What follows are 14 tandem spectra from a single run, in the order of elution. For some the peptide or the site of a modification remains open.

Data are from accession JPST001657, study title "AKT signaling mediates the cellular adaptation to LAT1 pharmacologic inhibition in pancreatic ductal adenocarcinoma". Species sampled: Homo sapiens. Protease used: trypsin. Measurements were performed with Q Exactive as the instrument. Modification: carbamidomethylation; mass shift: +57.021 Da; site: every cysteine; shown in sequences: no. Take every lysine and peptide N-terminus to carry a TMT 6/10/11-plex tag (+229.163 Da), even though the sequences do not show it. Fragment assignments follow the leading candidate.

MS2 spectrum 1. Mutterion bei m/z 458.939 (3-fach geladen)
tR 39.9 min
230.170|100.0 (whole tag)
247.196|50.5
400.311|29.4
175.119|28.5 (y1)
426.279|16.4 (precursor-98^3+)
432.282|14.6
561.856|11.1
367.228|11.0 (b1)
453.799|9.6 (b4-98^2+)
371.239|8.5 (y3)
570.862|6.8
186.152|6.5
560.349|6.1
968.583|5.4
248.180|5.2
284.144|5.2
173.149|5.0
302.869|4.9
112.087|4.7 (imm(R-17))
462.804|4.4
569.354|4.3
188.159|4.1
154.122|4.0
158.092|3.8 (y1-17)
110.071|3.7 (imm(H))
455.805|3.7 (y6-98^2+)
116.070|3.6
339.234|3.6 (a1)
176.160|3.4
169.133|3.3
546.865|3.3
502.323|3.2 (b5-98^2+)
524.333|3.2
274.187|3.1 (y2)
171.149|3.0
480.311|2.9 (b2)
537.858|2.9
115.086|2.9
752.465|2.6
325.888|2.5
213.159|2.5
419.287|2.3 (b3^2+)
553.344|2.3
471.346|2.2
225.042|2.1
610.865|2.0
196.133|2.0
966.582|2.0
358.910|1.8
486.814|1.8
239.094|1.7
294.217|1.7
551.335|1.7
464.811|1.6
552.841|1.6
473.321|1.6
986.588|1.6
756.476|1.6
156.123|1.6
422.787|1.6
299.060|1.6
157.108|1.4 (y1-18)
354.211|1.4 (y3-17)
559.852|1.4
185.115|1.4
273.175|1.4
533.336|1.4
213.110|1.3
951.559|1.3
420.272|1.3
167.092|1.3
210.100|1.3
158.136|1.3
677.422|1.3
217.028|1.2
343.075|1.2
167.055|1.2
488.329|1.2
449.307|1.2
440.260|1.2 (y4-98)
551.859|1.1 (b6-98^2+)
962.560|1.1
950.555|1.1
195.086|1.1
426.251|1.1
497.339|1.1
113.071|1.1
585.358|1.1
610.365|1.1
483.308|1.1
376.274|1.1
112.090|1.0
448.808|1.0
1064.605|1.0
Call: HLKS[Phospho]PVR - 90%
Protein match: Bromodomain adjacent to zinc finger domain protein 2A (BAZ2A, Q9UIF9)
Position in protein: 1204-1210
Taxon: Homo sapiens

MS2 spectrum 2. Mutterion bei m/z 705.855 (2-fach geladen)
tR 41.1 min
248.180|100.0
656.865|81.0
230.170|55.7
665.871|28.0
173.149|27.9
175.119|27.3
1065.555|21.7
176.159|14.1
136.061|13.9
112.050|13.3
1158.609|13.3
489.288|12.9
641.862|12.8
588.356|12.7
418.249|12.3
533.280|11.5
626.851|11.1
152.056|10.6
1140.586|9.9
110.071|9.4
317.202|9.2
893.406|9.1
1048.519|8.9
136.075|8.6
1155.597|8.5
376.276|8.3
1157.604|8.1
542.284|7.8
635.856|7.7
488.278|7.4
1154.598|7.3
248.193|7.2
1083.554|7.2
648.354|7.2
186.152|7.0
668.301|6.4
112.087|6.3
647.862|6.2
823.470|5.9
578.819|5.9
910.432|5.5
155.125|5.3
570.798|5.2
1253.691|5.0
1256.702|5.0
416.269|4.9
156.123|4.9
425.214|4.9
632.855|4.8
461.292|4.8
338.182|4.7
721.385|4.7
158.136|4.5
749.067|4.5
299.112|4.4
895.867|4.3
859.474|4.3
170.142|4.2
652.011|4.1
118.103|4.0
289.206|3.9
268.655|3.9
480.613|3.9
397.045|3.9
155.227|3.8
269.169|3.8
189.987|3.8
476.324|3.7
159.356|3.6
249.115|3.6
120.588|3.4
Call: no reliable match

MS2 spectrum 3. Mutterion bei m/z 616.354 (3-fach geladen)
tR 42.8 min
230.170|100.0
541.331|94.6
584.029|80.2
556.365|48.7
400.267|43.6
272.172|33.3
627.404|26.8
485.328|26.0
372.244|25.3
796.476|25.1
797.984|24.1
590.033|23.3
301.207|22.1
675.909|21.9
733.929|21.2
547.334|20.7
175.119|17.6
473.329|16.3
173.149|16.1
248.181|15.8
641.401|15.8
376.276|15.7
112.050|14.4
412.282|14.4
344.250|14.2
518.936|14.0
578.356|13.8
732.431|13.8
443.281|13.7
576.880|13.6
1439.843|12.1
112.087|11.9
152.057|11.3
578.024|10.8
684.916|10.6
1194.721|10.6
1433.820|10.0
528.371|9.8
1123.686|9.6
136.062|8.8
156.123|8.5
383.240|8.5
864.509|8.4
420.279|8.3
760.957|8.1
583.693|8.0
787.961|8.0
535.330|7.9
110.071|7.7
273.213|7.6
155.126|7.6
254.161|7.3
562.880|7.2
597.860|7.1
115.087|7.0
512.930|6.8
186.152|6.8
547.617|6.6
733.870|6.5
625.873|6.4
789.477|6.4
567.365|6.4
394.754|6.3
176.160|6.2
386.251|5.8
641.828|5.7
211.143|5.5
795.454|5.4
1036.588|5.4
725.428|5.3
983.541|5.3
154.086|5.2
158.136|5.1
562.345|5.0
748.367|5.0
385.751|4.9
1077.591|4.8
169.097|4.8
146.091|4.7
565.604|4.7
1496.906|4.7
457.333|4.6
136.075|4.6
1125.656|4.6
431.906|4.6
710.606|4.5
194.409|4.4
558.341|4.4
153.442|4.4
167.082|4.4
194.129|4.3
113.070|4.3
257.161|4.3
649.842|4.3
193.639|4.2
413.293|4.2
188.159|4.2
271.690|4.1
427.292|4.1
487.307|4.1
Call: none found

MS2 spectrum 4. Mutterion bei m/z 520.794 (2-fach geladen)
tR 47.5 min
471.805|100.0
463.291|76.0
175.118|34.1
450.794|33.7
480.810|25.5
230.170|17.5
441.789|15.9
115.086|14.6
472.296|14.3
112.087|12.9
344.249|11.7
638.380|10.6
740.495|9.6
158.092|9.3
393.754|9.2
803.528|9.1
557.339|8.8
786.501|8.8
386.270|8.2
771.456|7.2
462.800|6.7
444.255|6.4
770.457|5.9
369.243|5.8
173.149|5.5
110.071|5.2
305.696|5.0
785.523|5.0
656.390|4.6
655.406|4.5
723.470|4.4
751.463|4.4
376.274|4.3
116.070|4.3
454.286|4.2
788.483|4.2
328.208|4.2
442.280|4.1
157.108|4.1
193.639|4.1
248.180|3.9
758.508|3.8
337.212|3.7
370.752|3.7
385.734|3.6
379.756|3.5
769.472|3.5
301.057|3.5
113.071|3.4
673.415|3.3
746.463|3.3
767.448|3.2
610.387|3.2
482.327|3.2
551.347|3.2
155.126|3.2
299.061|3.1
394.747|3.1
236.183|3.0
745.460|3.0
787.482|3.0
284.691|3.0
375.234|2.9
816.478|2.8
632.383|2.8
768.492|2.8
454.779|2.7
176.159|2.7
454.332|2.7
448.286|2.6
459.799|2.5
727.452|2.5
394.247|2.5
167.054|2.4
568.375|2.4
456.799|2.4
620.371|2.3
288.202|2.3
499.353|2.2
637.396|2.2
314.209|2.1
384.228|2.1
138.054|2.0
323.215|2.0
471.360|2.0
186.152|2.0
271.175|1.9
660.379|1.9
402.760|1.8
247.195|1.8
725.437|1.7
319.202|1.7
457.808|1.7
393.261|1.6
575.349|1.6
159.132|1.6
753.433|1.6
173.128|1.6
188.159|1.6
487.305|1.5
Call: no peptide assigned

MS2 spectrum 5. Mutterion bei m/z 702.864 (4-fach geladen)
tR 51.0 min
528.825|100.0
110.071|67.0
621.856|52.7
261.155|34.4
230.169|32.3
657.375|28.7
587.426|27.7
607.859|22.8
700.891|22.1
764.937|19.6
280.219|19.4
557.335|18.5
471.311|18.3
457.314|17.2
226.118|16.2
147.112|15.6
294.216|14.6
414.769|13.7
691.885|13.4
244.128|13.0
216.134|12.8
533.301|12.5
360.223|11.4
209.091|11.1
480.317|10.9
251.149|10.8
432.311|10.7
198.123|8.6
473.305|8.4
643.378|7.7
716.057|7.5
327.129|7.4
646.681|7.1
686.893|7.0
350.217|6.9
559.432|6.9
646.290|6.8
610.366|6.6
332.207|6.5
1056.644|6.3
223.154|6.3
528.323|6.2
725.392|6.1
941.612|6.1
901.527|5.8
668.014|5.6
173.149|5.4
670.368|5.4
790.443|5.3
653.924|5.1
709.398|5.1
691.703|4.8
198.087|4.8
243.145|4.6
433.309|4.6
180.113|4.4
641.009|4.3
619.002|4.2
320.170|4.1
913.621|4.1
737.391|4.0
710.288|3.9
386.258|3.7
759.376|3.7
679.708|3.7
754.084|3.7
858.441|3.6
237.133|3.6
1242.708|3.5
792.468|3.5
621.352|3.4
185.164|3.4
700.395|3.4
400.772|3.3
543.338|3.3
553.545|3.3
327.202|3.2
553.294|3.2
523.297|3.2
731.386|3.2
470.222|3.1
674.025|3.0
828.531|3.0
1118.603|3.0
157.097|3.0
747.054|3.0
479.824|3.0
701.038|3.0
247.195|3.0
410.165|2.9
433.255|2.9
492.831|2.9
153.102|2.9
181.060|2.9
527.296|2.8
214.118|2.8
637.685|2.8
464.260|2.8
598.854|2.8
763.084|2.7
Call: unidentified

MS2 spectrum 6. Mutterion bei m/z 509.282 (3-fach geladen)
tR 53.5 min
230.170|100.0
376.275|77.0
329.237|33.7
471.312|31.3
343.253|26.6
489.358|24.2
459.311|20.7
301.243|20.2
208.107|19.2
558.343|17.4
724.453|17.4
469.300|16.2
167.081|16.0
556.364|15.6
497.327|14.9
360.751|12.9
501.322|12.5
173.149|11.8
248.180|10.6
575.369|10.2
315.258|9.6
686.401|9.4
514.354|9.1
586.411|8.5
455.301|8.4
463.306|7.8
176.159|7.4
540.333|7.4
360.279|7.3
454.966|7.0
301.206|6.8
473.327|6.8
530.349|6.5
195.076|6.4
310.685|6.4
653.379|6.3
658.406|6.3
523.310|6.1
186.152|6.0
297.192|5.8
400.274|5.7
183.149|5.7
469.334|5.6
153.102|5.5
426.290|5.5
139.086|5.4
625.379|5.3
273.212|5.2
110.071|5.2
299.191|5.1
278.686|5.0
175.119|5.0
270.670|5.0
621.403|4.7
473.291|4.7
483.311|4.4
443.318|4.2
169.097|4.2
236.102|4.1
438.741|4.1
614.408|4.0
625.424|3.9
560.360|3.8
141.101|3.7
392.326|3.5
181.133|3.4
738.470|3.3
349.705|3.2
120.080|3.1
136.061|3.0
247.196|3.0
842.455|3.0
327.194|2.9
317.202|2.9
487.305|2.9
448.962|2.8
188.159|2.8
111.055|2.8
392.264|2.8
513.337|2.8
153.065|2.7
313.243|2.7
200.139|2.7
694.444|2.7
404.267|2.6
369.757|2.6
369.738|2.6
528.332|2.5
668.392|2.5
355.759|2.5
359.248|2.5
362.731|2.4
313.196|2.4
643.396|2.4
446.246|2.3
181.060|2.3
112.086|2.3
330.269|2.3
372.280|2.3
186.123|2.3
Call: no reliable match

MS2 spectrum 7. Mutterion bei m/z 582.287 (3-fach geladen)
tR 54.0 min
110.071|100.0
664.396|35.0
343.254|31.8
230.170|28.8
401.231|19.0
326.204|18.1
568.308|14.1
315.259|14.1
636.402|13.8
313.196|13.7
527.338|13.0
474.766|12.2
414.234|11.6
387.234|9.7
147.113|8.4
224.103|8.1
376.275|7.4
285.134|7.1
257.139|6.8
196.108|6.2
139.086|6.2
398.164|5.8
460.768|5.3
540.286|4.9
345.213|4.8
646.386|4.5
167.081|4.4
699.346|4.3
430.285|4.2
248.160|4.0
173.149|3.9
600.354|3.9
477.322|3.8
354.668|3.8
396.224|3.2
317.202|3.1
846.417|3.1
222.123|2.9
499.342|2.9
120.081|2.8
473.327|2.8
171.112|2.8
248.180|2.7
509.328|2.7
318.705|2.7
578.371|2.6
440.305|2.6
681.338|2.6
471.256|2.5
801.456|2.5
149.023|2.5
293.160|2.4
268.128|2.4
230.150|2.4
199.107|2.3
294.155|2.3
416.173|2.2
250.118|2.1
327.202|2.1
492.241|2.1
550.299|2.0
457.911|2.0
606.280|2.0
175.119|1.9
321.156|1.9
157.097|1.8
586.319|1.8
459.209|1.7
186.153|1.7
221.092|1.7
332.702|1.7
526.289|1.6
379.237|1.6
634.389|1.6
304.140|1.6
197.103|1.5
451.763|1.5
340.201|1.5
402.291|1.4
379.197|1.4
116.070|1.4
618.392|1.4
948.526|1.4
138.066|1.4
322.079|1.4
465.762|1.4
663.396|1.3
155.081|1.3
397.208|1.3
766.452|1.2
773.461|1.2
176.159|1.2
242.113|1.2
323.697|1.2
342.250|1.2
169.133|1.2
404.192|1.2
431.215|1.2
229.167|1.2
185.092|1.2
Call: none found

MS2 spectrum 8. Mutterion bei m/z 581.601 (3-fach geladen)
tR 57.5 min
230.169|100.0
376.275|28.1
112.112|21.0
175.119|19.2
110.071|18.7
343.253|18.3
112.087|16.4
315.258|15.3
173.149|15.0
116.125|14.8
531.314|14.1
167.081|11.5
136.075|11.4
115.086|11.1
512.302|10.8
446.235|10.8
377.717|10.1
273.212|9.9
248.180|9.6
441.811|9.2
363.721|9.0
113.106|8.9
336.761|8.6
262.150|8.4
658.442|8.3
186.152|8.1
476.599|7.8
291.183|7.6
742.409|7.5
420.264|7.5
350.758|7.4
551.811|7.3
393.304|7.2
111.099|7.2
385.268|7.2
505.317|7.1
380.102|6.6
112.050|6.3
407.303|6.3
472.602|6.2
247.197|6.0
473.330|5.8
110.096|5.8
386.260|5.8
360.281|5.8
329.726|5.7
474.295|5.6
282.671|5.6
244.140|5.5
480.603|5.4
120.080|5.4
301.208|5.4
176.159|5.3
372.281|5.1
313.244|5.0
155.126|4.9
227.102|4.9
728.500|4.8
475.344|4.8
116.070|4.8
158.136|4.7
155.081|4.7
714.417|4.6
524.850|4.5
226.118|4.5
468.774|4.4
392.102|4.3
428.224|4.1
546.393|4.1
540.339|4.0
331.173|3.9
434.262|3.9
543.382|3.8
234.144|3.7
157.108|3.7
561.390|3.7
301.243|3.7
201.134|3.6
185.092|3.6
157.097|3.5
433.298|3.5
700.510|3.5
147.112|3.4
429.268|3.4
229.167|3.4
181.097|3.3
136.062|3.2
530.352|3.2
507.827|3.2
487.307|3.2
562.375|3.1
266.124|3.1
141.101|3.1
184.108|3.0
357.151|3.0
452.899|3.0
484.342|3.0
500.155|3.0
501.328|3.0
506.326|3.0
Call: not identified

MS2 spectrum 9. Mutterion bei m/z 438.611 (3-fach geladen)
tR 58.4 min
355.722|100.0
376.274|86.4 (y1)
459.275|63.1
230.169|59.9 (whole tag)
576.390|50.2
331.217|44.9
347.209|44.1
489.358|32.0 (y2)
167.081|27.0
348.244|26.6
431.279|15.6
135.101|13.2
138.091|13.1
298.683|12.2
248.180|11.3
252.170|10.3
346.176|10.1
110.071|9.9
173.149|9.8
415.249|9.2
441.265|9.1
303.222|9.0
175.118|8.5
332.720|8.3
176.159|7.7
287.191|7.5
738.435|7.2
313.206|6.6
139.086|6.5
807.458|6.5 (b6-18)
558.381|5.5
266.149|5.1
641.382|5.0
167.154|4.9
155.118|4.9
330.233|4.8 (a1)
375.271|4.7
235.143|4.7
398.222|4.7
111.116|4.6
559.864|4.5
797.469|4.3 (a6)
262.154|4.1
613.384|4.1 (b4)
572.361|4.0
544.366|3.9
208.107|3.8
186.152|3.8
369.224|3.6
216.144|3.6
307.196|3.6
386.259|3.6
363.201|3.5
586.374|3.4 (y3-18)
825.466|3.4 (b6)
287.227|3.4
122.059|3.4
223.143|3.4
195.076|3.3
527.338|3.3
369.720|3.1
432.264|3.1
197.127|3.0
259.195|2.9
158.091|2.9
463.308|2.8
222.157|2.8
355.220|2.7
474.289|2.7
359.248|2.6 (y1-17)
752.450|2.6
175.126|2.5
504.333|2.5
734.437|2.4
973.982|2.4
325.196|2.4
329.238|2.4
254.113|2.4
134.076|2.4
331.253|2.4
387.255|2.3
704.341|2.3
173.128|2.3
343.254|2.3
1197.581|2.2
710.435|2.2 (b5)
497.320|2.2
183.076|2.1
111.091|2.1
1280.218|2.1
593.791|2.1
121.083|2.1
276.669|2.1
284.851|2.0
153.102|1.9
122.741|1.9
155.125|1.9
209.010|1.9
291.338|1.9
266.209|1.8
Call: QAALPDLK - 50%

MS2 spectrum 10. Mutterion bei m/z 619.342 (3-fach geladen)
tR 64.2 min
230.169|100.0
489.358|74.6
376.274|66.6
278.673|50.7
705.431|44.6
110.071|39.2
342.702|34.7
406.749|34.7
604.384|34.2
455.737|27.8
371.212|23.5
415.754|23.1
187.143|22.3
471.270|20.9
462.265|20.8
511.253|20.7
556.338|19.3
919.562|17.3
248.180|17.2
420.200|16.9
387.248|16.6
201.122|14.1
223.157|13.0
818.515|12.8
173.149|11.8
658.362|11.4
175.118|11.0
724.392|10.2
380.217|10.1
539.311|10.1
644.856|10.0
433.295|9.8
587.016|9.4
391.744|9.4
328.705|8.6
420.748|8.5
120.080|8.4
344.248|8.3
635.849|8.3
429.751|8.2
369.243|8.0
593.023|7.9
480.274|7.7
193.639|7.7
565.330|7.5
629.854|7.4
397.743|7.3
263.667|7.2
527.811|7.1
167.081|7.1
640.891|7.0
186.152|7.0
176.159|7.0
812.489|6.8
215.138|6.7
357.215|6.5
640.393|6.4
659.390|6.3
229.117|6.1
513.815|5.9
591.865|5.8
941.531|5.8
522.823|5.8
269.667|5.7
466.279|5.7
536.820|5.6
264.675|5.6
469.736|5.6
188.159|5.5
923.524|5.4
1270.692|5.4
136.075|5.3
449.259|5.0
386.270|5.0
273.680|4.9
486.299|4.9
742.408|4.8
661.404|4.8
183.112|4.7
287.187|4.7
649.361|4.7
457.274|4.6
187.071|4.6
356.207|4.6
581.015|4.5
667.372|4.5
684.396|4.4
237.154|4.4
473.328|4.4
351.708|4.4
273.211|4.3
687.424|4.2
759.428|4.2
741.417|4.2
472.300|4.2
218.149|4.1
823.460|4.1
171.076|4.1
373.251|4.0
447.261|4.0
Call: not identified

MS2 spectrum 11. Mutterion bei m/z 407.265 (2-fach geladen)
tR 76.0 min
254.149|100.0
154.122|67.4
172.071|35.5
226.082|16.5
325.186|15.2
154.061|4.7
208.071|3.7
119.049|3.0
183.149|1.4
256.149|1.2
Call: unknown

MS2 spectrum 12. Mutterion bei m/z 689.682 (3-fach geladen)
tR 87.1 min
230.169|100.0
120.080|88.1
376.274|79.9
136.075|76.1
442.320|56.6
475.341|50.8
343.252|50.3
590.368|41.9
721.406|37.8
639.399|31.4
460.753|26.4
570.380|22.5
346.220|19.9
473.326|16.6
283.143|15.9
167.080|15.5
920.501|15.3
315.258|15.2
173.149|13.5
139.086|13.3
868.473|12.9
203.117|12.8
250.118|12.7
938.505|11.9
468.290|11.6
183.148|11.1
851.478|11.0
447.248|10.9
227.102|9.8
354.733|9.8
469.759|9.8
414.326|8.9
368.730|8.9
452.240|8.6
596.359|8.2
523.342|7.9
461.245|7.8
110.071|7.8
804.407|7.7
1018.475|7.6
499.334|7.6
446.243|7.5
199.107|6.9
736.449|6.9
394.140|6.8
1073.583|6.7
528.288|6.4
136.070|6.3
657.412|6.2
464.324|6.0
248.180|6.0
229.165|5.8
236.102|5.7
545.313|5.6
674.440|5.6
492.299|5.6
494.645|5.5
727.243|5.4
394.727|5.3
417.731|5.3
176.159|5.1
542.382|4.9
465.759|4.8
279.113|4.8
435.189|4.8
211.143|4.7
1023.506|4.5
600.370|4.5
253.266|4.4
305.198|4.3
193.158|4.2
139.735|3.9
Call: none found

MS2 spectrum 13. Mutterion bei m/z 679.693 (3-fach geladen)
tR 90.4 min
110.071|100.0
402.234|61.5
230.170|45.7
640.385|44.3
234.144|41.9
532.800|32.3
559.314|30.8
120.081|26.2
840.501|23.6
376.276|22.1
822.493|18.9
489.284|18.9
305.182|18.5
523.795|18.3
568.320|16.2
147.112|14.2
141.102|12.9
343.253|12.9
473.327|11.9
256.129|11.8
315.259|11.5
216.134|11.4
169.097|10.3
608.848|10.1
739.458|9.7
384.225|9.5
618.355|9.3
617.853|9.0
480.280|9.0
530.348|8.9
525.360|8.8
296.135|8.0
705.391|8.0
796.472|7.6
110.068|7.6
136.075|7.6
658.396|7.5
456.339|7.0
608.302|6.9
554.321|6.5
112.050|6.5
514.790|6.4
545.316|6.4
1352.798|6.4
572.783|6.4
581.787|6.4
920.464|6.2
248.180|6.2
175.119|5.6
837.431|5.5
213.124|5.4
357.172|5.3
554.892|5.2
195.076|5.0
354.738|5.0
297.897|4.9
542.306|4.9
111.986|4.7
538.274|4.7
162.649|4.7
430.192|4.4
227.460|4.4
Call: none found

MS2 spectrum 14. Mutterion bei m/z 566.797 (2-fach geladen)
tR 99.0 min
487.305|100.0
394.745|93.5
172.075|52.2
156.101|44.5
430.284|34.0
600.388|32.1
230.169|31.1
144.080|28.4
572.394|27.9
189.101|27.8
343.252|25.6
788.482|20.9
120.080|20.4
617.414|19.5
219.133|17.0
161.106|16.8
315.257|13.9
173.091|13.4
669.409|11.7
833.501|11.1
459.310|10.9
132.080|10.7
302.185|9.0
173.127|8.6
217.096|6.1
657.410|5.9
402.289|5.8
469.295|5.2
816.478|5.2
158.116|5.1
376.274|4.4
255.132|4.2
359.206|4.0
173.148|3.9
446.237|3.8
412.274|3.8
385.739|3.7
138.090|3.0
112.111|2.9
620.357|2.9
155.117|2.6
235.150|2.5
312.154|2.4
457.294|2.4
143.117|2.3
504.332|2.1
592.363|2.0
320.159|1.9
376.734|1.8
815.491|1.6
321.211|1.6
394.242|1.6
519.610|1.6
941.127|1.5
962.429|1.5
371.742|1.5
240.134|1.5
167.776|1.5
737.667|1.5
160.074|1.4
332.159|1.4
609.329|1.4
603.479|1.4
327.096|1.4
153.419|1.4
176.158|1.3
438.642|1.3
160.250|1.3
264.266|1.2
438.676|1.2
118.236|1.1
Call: none found